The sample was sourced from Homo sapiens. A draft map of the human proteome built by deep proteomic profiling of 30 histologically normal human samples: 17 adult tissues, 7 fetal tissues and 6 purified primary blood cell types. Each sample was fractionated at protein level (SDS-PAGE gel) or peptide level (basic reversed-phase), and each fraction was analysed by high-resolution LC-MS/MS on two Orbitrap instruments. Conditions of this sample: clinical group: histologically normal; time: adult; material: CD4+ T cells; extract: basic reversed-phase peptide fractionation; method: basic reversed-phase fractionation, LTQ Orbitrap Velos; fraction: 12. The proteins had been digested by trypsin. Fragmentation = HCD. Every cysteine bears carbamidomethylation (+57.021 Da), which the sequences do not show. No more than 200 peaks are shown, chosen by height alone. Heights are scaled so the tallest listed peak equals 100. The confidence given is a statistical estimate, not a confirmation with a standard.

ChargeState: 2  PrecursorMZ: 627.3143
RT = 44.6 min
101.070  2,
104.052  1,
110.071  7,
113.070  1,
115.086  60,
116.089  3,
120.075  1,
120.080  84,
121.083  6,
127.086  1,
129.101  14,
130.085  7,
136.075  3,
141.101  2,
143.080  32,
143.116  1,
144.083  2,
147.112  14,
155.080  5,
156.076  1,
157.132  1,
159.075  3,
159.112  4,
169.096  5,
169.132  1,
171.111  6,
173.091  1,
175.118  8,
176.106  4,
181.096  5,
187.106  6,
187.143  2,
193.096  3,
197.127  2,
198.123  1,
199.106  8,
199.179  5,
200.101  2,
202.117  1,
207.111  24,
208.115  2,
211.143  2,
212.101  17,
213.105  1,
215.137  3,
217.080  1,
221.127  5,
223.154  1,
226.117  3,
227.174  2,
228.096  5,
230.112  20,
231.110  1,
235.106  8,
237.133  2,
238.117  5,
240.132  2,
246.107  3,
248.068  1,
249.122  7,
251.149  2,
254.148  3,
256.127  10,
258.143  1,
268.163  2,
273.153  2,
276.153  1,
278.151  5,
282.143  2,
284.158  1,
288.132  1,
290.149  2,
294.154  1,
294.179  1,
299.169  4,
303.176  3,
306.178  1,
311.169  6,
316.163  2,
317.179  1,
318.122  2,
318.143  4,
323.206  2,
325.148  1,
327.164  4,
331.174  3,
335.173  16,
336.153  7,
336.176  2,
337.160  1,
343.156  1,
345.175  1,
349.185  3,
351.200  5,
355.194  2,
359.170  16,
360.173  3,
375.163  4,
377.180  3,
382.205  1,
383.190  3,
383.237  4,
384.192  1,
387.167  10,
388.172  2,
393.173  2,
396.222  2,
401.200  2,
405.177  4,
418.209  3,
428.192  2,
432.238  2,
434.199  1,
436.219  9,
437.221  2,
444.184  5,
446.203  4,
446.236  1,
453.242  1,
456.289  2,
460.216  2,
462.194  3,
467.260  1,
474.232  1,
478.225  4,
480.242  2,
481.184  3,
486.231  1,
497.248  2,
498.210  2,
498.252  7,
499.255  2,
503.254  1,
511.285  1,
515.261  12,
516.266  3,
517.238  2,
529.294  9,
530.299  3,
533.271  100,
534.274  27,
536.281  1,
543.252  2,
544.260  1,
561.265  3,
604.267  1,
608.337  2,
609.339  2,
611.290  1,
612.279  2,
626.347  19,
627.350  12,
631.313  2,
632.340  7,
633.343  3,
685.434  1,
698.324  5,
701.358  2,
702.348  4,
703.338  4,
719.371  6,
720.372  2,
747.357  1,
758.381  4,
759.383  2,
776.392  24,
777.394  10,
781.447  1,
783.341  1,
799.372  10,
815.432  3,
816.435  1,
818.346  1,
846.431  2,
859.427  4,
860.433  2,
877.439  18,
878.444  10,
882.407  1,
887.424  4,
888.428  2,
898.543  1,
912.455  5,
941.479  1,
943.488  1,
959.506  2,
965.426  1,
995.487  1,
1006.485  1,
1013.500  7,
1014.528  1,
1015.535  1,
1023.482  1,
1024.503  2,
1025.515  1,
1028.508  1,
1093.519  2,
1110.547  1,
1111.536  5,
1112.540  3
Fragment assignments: {"147.112": "y1", "278.151": "y2", "335.173": "y3", "436.219": "y4", "533.271": "y5", "632.340": "y6", "719.371": "y7", "776.392": "y8", "877.439": "y9", "1024.503": "y10", "1111.536": "y11", "143.080": "b1", "230.112": "b2", "377.180": "b3", "478.225": "b4", "129.101": "y1-H2O", "130.085": "y1-NH3", "318.143": "y3-NH3", "418.209": "y4-H2O", "515.261": "y5-H2O", "701.358": "y7-H2O", "702.348": "y7-NH3", "758.381": "y8-H2O", "859.427": "y9-H2O", "1093.519": "y11-H2O", "212.101": "b2-H2O", "359.170": "b3-H2O", "460.216": "b4-H2O", "517.238": "b5-H2O", "604.267": "b6-H2O", "703.338": "b7-H2O", "115.086": "a1", "202.117": "a2", "349.185": "a3", "159.075": "TG internal", "159.112": "SV-CO internal", "169.096": "SV-H2O internal", "169.132": "VP-CO internal", "171.111": "PT-CO internal", "181.096": "PT-H2O internal", "187.106": "SV internal", "197.127": "VP internal", "199.106": "PT internal", "207.111": "SF-CO internal", "221.127": "FT-CO internal", "228.096": "TGS-H2O internal", "231.110": "FT-H2O internal", "235.106": "SF internal", "238.117": "PTG-H2O internal", "246.107": "TGS internal", "249.122": "FT internal", "256.127": "PTG internal", "284.158": "SVP internal", "336.153": "SFT internal", "345.175": "TGSV internal", "355.194": "VPTG internal", "387.167": "PTGM internal", "393.173": "SFTG internal", "104.052": "M immonium", "120.080": "F immonium", "116.089": "a1+i", "121.083": "F immonium+i", "144.083": "b1+i", "208.115": "SF-CO internal+i", "213.105": "b2-H2O+i", "336.176": "y3+i", "337.160": "SFT internal+i", "360.173": "b3-H2O+i", "388.172": "PTGM internal+i", "437.221": "y4+i", "516.266": "y5-H2O+i", "534.274": "y5+i", "633.343": "y6+i", "720.372": "y7+i", "759.383": "y8-H2O+i", "777.394": "y8+i", "860.433": "y9-H2O+i", "878.444": "y9+i", "1025.515": "y10+i", "1112.540": "y11+i"}
Assignment: [Carbamyl]-VSFTGSVPTGMK
P(correct): 0.99
Modifications: carbamylation on the N-terminus | Formula: C54H88N14O18S | Calculated monoisotopic mass: 1252.6122 Da | Precursor error: +1.5 ppm | Backbone bonds with an ion: 11 of 11 | Protein: 4-trimethylaminobutyraldehyde dehydrogenase (ALDH9A1, P49189) | Protein's organism: Homo sapiens | Order not shown by the fragments: none